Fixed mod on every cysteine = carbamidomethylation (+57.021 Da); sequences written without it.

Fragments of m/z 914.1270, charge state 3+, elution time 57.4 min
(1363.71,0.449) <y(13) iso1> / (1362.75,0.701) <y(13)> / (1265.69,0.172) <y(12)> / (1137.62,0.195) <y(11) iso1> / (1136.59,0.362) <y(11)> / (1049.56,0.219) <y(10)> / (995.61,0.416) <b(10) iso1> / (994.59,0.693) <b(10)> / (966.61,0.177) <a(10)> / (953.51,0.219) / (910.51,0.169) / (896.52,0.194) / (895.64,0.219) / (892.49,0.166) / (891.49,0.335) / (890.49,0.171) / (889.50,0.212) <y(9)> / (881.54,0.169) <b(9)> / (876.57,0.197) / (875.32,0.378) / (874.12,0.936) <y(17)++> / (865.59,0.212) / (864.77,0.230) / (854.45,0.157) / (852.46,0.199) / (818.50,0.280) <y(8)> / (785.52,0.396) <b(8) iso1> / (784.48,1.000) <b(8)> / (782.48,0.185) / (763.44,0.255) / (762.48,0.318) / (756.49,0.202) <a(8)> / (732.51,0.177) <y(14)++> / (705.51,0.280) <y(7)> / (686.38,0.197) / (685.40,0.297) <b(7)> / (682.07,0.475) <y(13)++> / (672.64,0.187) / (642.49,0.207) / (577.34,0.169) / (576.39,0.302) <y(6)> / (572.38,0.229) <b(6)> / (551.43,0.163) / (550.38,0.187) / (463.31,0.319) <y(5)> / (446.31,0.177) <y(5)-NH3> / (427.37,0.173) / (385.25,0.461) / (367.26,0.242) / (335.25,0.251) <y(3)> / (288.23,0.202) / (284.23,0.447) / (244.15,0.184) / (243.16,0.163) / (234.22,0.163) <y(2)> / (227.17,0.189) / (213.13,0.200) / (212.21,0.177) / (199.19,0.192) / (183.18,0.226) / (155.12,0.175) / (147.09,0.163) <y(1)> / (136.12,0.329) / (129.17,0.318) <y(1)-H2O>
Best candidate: AADKGELVPLPGETPESCALELGATSK [0.99]
Modifications: only the fixed ones
Chemical formula: C117H194N30O43S
Mass error: -1.6 ppm
Protein: Talin (A0A913YQ65)
Position in protein: 1092-1118
Precursor neutral mass: 2739.359 Da

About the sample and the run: Sample: Exaiptasia diaphana. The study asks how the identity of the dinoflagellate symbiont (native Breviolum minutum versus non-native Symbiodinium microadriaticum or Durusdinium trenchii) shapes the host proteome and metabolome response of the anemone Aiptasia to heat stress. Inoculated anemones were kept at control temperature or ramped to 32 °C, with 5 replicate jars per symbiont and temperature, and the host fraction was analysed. Experimental condition: material: host tissue fraction (symbionts removed). The sample was digested using trypsin. The instrument was Orbitrap Fusion Lumos, and the fragmentation method was HCD. MS2 resolution: low (0.5 m/z tolerance).